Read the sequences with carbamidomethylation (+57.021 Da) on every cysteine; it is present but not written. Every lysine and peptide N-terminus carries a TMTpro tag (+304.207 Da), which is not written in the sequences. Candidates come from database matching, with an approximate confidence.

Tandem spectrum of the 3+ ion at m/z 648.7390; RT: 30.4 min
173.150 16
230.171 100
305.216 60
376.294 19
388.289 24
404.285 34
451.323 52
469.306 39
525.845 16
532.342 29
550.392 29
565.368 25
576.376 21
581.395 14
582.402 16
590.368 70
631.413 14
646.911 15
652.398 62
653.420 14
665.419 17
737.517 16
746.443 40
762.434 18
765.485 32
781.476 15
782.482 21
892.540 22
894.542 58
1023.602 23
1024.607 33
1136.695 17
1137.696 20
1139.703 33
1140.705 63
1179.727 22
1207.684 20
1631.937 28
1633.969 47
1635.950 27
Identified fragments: {"451.323": "y1 +K", "565.368": "y2 +N", "652.398": "y3 +S", "765.485": "y4 +I", "894.542": "y5 +E", "1207.684": "y8 +AEL", "737.517": "b1 +K", "469.306": "b3++ +AE", "525.845": "b4++ +L", "1179.727": "b5 +E", "590.368": "b5++", "646.911": "b6++ +I", "305.216": "tag ion"}
Leading candidate: KAELEISNK (confidence 0.99)
PTMs: only the fixed ones
Monoisotopic mass: 1943.1873 Da
Precursor error: +4.0 ppm
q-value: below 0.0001
Observed mass: 1943.195 Da
Order taken from the database: A2-E3

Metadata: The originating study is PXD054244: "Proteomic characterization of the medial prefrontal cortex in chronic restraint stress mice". The biological source of the sample is Mus musculus. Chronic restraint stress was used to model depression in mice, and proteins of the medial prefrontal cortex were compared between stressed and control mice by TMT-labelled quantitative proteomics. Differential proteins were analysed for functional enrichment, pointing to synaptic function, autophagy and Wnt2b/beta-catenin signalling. Sample conditions: material: medial prefrontal cortex. Peptides were generated by digestion with trypsin. Data acquired on Orbitrap Fusion Lumos.